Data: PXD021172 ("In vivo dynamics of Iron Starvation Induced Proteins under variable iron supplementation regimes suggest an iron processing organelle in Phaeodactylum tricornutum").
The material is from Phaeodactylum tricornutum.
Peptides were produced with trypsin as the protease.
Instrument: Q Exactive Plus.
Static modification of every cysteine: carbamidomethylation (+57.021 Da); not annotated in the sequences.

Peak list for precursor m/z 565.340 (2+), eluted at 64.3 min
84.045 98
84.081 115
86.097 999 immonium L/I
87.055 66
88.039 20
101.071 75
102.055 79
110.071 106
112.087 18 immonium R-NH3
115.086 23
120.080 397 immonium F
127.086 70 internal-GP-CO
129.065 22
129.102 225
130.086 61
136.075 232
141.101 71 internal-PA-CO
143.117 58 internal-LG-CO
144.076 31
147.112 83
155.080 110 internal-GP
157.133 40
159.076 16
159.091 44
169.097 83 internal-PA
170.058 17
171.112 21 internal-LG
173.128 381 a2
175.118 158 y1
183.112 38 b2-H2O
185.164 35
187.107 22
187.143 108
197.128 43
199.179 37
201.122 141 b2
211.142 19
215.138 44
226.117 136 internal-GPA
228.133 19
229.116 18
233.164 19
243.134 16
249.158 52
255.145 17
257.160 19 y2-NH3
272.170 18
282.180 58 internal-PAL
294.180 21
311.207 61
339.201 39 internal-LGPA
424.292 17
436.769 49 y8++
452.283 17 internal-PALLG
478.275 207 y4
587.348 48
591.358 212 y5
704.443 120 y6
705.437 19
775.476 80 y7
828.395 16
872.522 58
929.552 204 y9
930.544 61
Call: SLGPALLGFVR
Match probability: 0.99
Molecular formula: C53H88N14O13 | Calculated mass: 1128.6655 Da | Explained intensity: 63% | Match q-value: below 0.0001 | Source protein: Uncharacterized protein (PTTT1_LOCUS37760, A0A8J9TT98) | Position in protein: 24-34 | Stretches of unproven order: S1-L2, G8-V10